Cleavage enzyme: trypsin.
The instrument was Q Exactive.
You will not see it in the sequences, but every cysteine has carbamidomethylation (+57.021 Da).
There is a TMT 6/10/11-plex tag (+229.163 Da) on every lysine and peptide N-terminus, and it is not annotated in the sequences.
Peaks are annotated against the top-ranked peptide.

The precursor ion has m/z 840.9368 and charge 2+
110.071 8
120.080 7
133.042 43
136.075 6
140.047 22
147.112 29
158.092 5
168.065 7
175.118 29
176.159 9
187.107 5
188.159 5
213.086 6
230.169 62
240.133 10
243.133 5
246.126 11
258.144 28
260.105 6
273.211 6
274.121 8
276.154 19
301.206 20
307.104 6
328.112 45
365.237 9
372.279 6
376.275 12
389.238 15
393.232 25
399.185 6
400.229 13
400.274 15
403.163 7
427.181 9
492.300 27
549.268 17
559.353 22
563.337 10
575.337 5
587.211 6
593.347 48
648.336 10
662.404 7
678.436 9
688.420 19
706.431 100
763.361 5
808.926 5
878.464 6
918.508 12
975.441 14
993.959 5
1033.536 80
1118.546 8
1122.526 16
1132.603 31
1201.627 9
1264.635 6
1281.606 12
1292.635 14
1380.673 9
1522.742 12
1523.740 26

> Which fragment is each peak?
175.118 = y_1 | 559.353 = y_5 | 1118.546 = y_9 | 1281.606 = y_10 | 1380.673 = y_11 | 301.206 = b_1 | 400.274 = b_2 | 563.337 = b_3 | 878.464 = b_5 | 1122.526 = b_7 | 158.092 = y_1-NH3 | 273.211 = a_1 | 372.279 = a_2 | 136.075 = Imm-Y | 230.169 = whole tag

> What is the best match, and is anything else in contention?
  AVYWEEDVSVVR	highly likely